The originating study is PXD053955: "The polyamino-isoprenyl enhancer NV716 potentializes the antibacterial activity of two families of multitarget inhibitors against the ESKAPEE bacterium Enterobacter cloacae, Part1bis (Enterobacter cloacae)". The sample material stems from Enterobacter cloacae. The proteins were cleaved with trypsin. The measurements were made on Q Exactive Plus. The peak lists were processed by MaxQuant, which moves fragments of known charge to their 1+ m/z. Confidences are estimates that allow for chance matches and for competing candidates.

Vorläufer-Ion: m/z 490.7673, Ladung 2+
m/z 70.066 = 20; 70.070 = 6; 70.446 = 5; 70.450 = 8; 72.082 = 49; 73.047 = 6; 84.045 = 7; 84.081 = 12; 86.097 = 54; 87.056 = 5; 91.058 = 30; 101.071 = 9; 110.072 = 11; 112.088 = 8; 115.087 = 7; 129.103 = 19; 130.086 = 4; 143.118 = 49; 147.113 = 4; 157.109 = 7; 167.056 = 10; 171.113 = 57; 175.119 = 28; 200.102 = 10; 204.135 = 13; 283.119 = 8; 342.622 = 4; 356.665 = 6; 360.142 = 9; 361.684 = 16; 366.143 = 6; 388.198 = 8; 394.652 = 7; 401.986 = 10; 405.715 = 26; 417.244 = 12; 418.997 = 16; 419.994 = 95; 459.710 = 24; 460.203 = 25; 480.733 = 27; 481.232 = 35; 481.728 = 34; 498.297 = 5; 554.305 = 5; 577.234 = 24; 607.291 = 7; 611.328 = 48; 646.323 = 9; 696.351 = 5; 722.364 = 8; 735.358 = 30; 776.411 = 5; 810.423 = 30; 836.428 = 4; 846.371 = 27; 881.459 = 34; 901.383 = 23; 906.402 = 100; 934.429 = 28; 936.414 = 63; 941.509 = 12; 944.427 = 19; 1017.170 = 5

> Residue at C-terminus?
Lysine, symbol K.

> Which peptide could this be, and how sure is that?
VAAQGHNVGK (confident)

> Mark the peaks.
b_2 (171.113) | immonium V (72.082) | a_2 (143.118) | y_6 (611.328) | y_9 (881.459) | y_8 (810.423) | y_8++ (405.715) | y_1-H2O (129.103) | y_7-NH3++ (361.684) | y_2 (204.135) | immonium K-NH3 (84.081) | y_4 (417.244) | immonium H (110.072) | immonium Q (101.071) | y_7-NH3 (722.364) | immonium Q-NH3 (84.045) | immonium N (87.056) | y_5 (554.305) | y_1-NH3 (130.086) | y_1 (147.113)

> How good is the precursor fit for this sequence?
The theoretical m/z is 490.7672, which gives an error of +0.1 ppm.

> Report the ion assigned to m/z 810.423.
Ion: y_8. m/z: 810.423. Corresponds to the last 8 residues (AQGHNVGK), charge 1+.

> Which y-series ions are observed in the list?
y1, y2, y4, y5, y6, y8 and y9.